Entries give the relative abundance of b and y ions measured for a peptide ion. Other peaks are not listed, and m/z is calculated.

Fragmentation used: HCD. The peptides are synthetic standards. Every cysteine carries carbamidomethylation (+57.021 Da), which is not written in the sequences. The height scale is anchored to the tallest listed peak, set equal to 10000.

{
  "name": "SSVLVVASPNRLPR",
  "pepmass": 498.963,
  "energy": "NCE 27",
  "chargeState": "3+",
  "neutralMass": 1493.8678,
  "Mz": [175.071, 274.140, 387.224, 420.246, 455.764, 486.292, 505.299, 554.833, 611.375, 660.909, 704.425],
  "y": [700, 1300, 900, 700, 1899, 300, 6699, 10000, 9600, 2500, 300],
  "ion": ["b2", "b3", "b4", "y7²⁺", "y8²⁺", "b5", "y9²⁺", "y10²⁺", "y11²⁺", "y12²⁺", "y13²⁺"]
}

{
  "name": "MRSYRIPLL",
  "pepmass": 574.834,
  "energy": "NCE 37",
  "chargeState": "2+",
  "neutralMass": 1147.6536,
  "Mz": [132.102, 245.186, 288.149, 342.239, 347.676, 509.314, 611.424, 774.487, 861.519],
  "y": [1538, 1666, 1410, 2693, 10000, 1666, 769, 1282, 6924],
  "ion": ["y1", "y2", "b2", "y3", "b5²⁺", "y8²⁺", "y5", "y6", "y7"]
}

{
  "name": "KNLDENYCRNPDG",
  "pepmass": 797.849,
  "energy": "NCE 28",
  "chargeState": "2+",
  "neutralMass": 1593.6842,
  "Mz": [243.145, 288.119, 356.229, 402.162, 471.256, 558.263, 597.272, 600.299, 654.294, 702.820, 718.294, 733.802, 760.333, 881.357, 995.400, 1037.436, 1124.443, 1239.469, 1307.580, 1352.554, 1466.596],
  "y": [988, 4075, 1235, 741, 3210, 1235, 617, 864, 3579, 741, 1729, 864, 10000, 1605, 2098, 617, 3086, 2715, 1235, 2222, 1482],
  "ion": ["b2", "y3", "b3", "y4", "b4", "y5", "b9²⁺", "b5", "b10²⁺", "b11²⁺", "y6", "y12²⁺", "b12²⁺", "y7", "y8", "b8", "y9", "y10", "b10", "y11", "y12"]
}

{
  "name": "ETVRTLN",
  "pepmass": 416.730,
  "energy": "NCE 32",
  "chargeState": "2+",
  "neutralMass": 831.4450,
  "Mz": [133.061, 231.098, 486.267, 503.294, 587.315, 602.362, 700.399, 703.410],
  "y": [10000, 700, 2300, 2000, 1000, 4500, 800, 1500],
  "ion": ["y1", "b2", "b4", "y4", "b5", "y5", "b6", "y6"]
}

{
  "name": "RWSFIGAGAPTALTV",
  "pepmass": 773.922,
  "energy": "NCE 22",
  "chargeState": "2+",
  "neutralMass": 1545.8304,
  "Mz": [219.134, 332.218, 343.188, 403.255, 430.220, 473.748, 572.799, 577.288, 601.356, 608.317, 664.859, 672.393, 690.372, 715.383, 729.414, 747.394, 800.451, 818.431, 857.473, 875.452, 946.489, 970.557, 1144.590, 1215.627, 1328.711],
  "y": [4900, 1000, 200, 300, 100, 400, 800, 400, 4600, 4700, 6802, 300, 1801, 10000, 600, 400, 200, 1600, 900, 600, 6602, 200, 700, 2400, 3000],
  "ion": ["y2", "y3", "b2", "y4", "b3", "b9²⁺", "b11²⁺", "b4", "y6", "b12²⁺", "b13²⁺", "y7", "b5", "b14²⁺", "y8", "b6", "y9", "b7", "y10", "b8", "b9", "y11", "b11", "b12", "b13"]
}

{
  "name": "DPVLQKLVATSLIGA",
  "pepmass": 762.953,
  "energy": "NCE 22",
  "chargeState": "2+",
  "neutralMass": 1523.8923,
  "Mz": [260.160, 312.155, 425.239, 460.277, 533.319, 553.298, 561.324, 576.835, 632.361, 633.377, 689.919, 718.430, 794.477, 893.545, 964.583, 1065.630, 1152.662, 1265.746],
  "y": [3394, 1250, 1250, 1786, 536, 893, 1428, 3750, 2500, 9106, 10000, 2856, 1608, 3928, 2322, 2142, 1071, 3928],
  "ion": ["y3", "b3", "b4", "y5", "b10²⁺", "b5", "y6", "b11²⁺", "y7", "b12²⁺", "b13²⁺", "b14²⁺", "b7", "b8", "b9", "b10", "b11", "b12"]
}

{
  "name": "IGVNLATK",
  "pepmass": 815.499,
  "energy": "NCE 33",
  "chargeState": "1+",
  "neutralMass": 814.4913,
  "Mz": [147.113, 171.113, 248.160, 270.181, 319.198, 384.224, 432.282, 497.308, 546.325, 568.345, 645.393, 669.393, 702.414],
  "y": [1300, 900, 3201, 1600, 5801, 10000, 4900, 4299, 4099, 3401, 1700, 1100, 2400],
  "ion": ["y1", "b2", "y2", "b3", "y3", "b4", "y4", "b5", "y5", "b6", "y6", "b7", "y7"]
}

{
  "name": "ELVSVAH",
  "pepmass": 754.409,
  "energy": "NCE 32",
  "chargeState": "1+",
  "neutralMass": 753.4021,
  "Mz": [156.077, 227.114, 243.134, 326.182, 342.202, 413.214, 429.234, 512.283, 599.340],
  "y": [10000, 9800, 4600, 2000, 2000, 3401, 2700, 1600, 800],
  "ion": ["y1", "y2", "b2", "y3", "b3", "y4", "b4", "y5", "b6"]
}

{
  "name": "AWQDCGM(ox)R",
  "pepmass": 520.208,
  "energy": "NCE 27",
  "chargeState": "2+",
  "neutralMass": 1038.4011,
  "Mz": [175.119, 258.124, 322.154, 379.176, 386.182, 391.650, 484.689, 501.209, 539.206, 654.233, 782.292],
  "y": [400, 6499, 200, 700, 700, 1700, 1899, 300, 1600, 5298, 10000],
  "ion": ["y1", "b2", "y2", "y3", "b3", "y6²⁺", "y7²⁺", "b4", "y4", "y5", "y6"]
}

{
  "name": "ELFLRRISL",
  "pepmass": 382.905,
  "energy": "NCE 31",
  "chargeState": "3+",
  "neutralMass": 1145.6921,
  "Mz": [132.102, 219.134, 322.714, 379.256, 452.790, 488.319, 509.332],
  "y": [700, 600, 2700, 3401, 10000, 300, 1100],
  "ion": ["y1", "y2", "y5²⁺", "y6²⁺", "y7²⁺", "y4", "y8²⁺"]
}

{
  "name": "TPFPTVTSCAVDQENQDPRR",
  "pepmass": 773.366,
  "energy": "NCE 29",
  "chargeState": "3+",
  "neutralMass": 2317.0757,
  "Mz": [175.119, 199.108, 214.640, 346.176, 428.273, 521.755, 744.336, 787.852, 838.376, 887.910, 938.434, 986.961, 1042.502, 1060.495, 1109.021],
  "y": [500, 1600, 1899, 1200, 2200, 800, 500, 800, 2500, 1300, 1899, 10000, 600, 2500, 100],
  "ion": ["y1", "b2", "y3²⁺", "b3", "y3", "y8²⁺", "y12²⁺", "y13²⁺", "y14²⁺", "y15²⁺", "y16²⁺", "y17²⁺", "y8", "y18²⁺", "y19²⁺"]
}

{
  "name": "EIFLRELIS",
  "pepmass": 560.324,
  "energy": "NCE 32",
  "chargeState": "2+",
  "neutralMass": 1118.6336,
  "Mz": [106.050, 219.134, 243.134, 390.202, 394.719, 617.362, 659.388, 730.446, 788.430, 877.514, 901.514, 990.598, 1014.598],
  "y": [2100, 1300, 1899, 400, 200, 1801, 1801, 2100, 3201, 10000, 7202, 200, 1200],
  "ion": ["y1", "y2", "b2", "b3", "b6²⁺", "y5", "b5", "y6", "b6", "y7", "b7", "y8", "b8"]
}

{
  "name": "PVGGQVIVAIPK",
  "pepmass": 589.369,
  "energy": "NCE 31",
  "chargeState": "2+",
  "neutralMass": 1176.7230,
  "Mz": [147.113, 197.128, 244.166, 254.150, 311.171, 357.250, 428.287, 439.230, 527.355, 538.298, 540.842, 640.439, 651.382, 739.508, 750.451, 821.488, 867.566, 924.588, 934.572, 981.609, 1080.678],
  "y": [1500, 3000, 10000, 700, 400, 600, 600, 1000, 500, 1300, 200, 600, 1300, 500, 800, 2000, 200, 300, 700, 3501, 800],
  "ion": ["y1", "b2", "y2", "b3", "b4", "y3", "y4", "b5", "y5", "b6", "y11²⁺", "y6", "b7", "y7", "b8", "b9", "y8", "y9", "b10", "y10", "y11"]
}

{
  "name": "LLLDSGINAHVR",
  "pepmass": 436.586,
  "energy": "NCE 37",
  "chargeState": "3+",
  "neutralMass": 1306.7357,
  "Mz": [175.119, 206.127, 227.175, 241.645, 274.187, 298.667, 355.209, 383.720, 411.246, 427.236, 482.283, 484.749, 596.326, 709.410, 766.432, 853.464, 968.491, 1081.575],
  "y": [3899, 200, 2900, 100, 2100, 800, 400, 600, 2900, 700, 3601, 300, 10000, 1801, 3501, 5698, 4500, 300],
  "ion": ["y1", "y3²⁺", "b2", "y4²⁺", "y2", "y5²⁺", "y6²⁺", "y7²⁺", "y3", "y8²⁺", "y4", "y9²⁺", "y5", "y6", "y7", "y8", "y9", "y10"]
}